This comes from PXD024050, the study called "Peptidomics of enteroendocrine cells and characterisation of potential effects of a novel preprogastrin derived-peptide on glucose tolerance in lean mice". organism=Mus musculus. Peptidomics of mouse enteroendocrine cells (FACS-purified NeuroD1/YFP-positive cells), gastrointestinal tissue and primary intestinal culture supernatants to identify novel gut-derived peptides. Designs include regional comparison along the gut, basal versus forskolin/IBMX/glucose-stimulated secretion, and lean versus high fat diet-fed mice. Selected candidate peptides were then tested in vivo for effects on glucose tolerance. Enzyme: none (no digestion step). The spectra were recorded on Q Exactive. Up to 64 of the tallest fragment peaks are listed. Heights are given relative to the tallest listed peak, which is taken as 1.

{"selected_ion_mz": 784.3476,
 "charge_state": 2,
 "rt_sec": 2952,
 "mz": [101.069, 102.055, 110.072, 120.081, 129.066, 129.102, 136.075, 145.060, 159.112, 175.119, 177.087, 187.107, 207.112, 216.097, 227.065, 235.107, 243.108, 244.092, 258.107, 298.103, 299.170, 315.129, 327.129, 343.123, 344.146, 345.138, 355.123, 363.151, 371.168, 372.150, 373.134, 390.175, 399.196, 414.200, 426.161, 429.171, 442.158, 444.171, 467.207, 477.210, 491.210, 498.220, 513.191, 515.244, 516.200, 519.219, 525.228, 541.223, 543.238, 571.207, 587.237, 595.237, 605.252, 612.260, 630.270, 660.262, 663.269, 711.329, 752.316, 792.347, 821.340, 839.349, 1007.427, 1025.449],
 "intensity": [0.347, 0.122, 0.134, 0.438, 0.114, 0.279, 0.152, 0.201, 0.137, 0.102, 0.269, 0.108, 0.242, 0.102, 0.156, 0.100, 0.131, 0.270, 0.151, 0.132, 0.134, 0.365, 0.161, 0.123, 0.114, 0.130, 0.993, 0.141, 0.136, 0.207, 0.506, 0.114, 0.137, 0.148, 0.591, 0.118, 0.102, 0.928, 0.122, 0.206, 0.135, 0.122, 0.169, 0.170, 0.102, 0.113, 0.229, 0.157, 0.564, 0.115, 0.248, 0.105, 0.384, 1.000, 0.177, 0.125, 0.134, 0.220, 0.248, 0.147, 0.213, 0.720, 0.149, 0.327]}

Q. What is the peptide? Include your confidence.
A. EDQAVSVSFGGQEGSA (0.99)

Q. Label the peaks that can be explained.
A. 612.260 is b6-H2O, 355.123 is b3-H2O, 444.171 is b4, 839.349 is y9, 426.161 is b4-H2O, 543.238 is b5, 373.134 is b3, 120.081 is immonium F, 605.252 is y7, 315.129 is int(DQA), 101.069 is immonium Q, 1025.449 is y11, 244.092 is int(DQ), 177.087 is y2, 752.316 is y8, 587.237 is y7-H2O, 207.112 is int(SF-CO), 525.228 is b5-H2O, 711.329 is b7-H2O, 821.340 is y9-H2O, 372.150 is int(GGQE), 145.060 is int(GS), 630.270 is b6, 515.244 is a5, 227.065 is b2-H2O, 258.107 is int(QE), 414.200 is int(DQAV), 363.151 is y4, 159.112 is int(VS-CO), 491.210 is y5, 299.170 is int(QAV), 243.108 is int(GGQ), 345.138 is a3, 102.055 is a1, 390.175 is int(FGGQ), 187.107 is int(VS), 216.097 is y3-H2O, 235.107 is int(SF)

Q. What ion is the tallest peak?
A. The peak at m/z 612.260 comes from b6-H2O, that is, the first 6 residues (EDQAVS), charge 1+ after loss of water.